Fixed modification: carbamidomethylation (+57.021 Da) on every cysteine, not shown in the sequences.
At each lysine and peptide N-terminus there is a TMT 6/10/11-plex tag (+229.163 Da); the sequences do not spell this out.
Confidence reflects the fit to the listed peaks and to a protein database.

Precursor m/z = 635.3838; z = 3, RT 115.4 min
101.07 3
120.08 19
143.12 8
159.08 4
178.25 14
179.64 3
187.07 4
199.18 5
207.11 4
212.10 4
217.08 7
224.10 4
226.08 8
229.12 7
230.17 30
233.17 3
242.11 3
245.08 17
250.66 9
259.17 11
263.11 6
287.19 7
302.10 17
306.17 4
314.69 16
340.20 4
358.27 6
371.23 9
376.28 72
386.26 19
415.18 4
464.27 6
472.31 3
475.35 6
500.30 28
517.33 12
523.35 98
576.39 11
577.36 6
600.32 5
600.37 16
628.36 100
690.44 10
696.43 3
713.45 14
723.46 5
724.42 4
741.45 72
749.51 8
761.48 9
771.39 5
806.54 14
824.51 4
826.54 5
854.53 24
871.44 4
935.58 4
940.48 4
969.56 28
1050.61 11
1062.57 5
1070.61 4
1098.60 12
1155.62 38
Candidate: GVNQLIDEGILFK
Posterior probability: 99%
Modifications: only the fixed ones
Calculated mass: 1903.1184 Da
Mass error: +5.8 ppm
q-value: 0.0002
Precursor neutral mass: 1903.130 Da
Stretches of unproven order: none
Labelled peaks: Imm-Q at 101.07, Imm-F at 120.08, int EG-CO at 159.08, int EG at 187.07, int DE-CO at 217.08, int ID at 229.12, cleaved tag at 230.17, int DE at 245.08, b1 at 287.19, int DEG at 302.10, a2 at 358.27, y1 at 376.28, b2 at 386.26, int IDEG at 415.18, a3 at 472.31, b3 at 500.30, y2 at 523.35, a4 at 600.37, b4 at 628.36, a5 at 713.45, b5-NH3 at 724.42, b5 at 741.45, y4 at 749.51, y5 at 806.54, a6 at 826.54, b6 at 854.53, y6 at 935.58, b7 at 969.56, y7 at 1050.61, a8 at 1070.61, b8 at 1098.60, b9 at 1155.62

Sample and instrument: Biological source: Desulfitobacterium hafniense DCB-2. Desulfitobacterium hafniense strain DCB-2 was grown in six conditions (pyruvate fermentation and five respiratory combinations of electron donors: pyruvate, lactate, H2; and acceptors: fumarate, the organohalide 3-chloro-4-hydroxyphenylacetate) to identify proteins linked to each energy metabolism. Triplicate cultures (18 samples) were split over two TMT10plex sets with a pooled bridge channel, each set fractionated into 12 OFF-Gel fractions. Recorded for this sample: strain: DCB-2; material: cells; extract: OFF-Gel peptide fraction; fraction: 02. Peptides were generated by digestion with trypsin. Instrument: Orbitrap Fusion Lumos; fragmentation: HCD.